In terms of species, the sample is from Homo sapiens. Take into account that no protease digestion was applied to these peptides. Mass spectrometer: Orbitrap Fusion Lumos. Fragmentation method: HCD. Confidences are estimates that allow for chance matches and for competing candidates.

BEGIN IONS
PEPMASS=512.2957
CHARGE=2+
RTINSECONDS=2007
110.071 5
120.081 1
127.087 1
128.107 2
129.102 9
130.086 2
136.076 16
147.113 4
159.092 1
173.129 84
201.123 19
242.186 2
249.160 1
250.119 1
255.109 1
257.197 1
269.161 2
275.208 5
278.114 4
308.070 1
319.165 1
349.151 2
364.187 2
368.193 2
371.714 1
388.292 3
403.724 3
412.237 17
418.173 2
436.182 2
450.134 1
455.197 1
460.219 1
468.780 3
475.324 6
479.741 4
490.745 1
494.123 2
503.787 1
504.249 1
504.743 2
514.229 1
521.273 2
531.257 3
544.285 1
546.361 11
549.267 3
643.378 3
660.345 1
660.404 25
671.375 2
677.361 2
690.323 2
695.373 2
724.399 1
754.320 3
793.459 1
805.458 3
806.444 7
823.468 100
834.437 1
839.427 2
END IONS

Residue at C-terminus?
K, that is, lysine.

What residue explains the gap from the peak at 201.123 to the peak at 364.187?
Gap: 163.064 | Match: tyrosine (Y) | Residue mass: 163.063

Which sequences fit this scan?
{"SIYNASLKK": "near certain"}

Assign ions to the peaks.
147.113 y1; 275.208 y2; 388.292 y3; 475.324 y4; 546.361 y5; 660.404 y6; 823.468 y7; 412.237 y7^2; 468.780 y8^2; 201.123 b2; 364.187 b3; 549.267 b5; 129.102 y1-18; 130.086 y1-17; 257.197 y2-18; 643.378 y6-17; 805.458 y7-18; 806.444 y7-17; 403.724 y7-17^2; 460.219 b4-18; 531.257 b5-18; 173.129 a2; 521.273 a5; 503.787 precursor-17^2; 242.186 int LK; 250.119 int YN-28; 278.114 int YN; 349.151 int YNA; 436.182 int YNAS; 136.076 immonium Y

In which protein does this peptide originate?
Glucose-6-phosphatase catalytic subunit 1 (G6PC1, P35575), residues 200 to 208.

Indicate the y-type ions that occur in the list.
y1, y2, y3, y4, y5, y6, y7 and y8.

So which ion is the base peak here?
The peak at m/z 823.468 comes from y7, that is, the last 7 residues (YNASLKK), charge 1+.

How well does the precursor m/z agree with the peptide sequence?
Computed m/z 512.2953, giving +0.8 ppm error.